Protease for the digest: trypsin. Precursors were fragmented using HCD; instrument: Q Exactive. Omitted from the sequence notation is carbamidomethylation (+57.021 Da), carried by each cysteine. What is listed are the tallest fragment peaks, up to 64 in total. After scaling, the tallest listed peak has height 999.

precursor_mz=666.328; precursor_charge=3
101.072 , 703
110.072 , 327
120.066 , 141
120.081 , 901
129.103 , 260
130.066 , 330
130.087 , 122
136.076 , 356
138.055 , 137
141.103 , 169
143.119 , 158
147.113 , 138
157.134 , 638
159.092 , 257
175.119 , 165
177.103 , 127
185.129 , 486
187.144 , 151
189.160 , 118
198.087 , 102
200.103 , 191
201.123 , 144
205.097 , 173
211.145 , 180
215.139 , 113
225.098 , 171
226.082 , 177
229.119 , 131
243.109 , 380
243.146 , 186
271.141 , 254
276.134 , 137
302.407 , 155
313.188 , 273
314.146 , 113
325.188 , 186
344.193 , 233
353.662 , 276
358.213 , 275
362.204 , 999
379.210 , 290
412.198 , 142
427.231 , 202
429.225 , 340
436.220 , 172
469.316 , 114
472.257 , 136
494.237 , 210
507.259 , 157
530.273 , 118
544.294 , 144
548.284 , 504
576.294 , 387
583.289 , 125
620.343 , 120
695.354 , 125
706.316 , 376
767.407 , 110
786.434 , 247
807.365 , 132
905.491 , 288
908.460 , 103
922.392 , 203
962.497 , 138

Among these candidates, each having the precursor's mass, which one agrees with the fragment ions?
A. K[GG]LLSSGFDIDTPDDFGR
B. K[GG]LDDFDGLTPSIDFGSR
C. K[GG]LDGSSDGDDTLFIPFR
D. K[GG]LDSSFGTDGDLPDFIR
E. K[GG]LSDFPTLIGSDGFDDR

A, that is, K[GG]LLSSGFDIDTPDDFGR.

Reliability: firm
Annotation: imm(F) 120.081, y1+ 175.119, b5-H2O++ 313.188, y6++ 353.662, y3+ 379.210, b3+ 469.316, y4+ 494.237, y6+ 706.316, y7+ 807.365, y8+ 922.392, b8+ 962.497